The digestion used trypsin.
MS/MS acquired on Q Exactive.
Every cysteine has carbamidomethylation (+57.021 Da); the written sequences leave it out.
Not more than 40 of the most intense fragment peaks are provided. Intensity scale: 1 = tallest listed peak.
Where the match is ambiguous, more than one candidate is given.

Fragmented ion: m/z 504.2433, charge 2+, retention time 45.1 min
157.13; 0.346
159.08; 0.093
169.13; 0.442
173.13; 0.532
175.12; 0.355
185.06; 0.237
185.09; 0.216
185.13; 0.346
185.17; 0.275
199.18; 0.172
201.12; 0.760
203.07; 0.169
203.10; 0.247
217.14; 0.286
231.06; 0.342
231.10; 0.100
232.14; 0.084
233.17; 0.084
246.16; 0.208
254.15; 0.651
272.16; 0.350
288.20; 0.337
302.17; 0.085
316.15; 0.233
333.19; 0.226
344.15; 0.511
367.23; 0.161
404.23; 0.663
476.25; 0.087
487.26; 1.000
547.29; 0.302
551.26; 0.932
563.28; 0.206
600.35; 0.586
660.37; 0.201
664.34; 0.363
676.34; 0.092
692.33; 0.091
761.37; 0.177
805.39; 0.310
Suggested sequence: DDLIM[+15.9949]ATGR (prob. 99%)
Chemical formula: C40H70N12O16S
Theoretical neutral mass: 1006.4753 Da
Bonds covered: 7 of 8
Neutral mass: 1006.472 Da
What each peak is: 175.12 (y1), 203.07 (a2), 231.06 (b2), 232.14 (y2), 316.15 (a3), 333.19 (y3), 344.15 (b3), 404.23 (y4), 487.26 (y5-CH4SO), 551.26 (y5), 600.35 (y6-CH4SO), 664.34 (y6)